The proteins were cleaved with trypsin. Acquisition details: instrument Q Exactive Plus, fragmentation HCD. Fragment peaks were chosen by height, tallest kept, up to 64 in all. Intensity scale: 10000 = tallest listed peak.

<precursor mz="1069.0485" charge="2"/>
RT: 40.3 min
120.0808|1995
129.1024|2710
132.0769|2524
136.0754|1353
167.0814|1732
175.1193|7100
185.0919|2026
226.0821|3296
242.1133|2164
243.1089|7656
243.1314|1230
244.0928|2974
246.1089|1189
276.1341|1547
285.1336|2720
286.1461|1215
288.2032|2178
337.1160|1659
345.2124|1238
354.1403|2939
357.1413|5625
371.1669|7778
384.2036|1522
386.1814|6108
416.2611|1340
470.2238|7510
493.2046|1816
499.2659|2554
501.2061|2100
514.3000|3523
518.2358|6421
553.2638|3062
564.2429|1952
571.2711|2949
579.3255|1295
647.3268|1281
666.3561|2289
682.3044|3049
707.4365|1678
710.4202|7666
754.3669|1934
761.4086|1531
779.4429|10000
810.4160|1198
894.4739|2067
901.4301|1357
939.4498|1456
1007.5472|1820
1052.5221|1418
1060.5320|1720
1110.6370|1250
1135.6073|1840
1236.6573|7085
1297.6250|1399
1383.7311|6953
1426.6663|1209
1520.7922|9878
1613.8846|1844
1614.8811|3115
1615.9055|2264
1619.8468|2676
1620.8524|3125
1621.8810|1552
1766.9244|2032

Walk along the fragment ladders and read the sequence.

Precursor at m/z 1069.0485 and 2+, hence neutral mass 2136.082 Da.

Beginning at water plus a proton (19.018), read the y ions from the C-terminus:
y1 175.1193: +156.1015 = R
y3 416.2611: +241.1418 = a gap that fits L/I + Q (order open)
y4 579.3255: +163.0644 = Y
y5 666.3561: +87.0306 = S
y6 779.4429: +113.0868 = L/I
y7 894.4739: +115.0310 = D
y8 1007.5472: +113.0733 = L/I
y9 1135.6073: +128.0601 = Q
y10 1236.6573: +101.0500 = T
y11 1383.7311: +147.0738 = F
y12 1520.7922: +137.0611 = H
y13 1619.8468: +99.0546 = V
y14 1766.9244: +147.0776 = F
Difference between MH+ and the last y ion: 370.17 = a gap, left open

Take a proton (1.007) as the start and read the b series from the N-terminus:
b2 243.1089: +242.1016 = a gap that fits N + Q (order open)
b3 371.1669: +128.0580 = Q
b4 518.2358: +147.0689 = F
b6 754.3669: +236.1311 = a gap that fits H + V (order open)
b7 901.4301: +147.0632 = F

From these steps alone: <gap 242.1016>QFVHFTQLDLSY<gap 241.1418>R. Read L as L or I.

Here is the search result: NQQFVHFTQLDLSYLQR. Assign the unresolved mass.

242.1016 = NQ (calculated 242.102)
241.1418 = LQ (calculated 241.143)
The whole peptide comes to 2136.075 Da, against 2136.082 measured.

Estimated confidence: very high
Assignments: imm. F at 120.0808; imm. Y at 136.0754; y1 at 175.1193; b2-NH3 at 226.0821; b2 at 243.1089; internal QF at 276.1341; internal HF at 285.1336; y2-NH3 at 286.1461; b3-NH3 at 354.1403; b3 at 371.1669; internal FVH at 384.2036; internal HFT at 386.1814; y3 at 416.2611; b4-NH3 at 501.2061; b4 at 518.2358; y4 at 579.3255; y5 at 666.3561; b6 at 754.3669; y6 at 779.4429; y7 at 894.4739; b7 at 901.4301; y8 at 1007.5472; precursor-NH3^2 at 1060.5320; y9 at 1135.6073; y10 at 1236.6573; y11 at 1383.7311; y12 at 1520.7922; y13 at 1619.8468; y13 iso1 at 1620.8524; y14 at 1766.9244